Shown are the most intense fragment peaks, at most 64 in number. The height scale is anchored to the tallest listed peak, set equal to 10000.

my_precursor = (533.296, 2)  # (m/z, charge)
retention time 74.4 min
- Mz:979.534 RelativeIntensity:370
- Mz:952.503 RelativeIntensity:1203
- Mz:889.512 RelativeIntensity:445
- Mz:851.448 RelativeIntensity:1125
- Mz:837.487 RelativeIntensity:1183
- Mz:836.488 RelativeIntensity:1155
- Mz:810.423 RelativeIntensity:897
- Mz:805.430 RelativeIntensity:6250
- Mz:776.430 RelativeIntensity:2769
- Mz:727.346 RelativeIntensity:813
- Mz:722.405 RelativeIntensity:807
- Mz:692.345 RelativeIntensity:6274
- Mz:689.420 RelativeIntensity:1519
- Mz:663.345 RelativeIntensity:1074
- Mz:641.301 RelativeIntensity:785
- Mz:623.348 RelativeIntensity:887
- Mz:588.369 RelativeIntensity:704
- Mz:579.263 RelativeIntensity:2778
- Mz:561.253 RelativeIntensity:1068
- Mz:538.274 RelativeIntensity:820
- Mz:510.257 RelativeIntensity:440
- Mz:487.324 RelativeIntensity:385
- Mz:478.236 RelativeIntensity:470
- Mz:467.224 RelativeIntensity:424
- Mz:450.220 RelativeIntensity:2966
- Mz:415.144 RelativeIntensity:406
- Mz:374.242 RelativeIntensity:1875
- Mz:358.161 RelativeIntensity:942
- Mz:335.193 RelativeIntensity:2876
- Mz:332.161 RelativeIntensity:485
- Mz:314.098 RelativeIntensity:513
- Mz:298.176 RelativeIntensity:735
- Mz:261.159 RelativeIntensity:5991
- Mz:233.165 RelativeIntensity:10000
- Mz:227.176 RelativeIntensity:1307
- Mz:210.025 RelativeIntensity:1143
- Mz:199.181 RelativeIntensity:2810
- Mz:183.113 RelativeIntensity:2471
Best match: LFILEDSTK (0.99)
Modified residues: none | Matched intensity: 68% | Bonds covered: 6 of 8 | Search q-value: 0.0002 | Protein: Alpha-1-antitrypsin homolog (LOC106608112, A0A1S3SAE4) | Observed mass: 1064.577 Da | Cleavage: one end was not made by the enzyme
What each peak is: {"335.193": "y3", "450.220": "y4", "579.263": "y5", "692.345": "y6", "805.430": "y7", "952.503": "y8", "261.159": "b2", "374.242": "b3", "487.324": "b4", "561.253": "y5-H2O", "233.165": "a2", "199.181": "int. IL-CO", "227.176": "int. IL", "358.161": "int. LED"}

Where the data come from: The material is from Salmo salar. The protease used was trypsin. Measured on Q Exactive.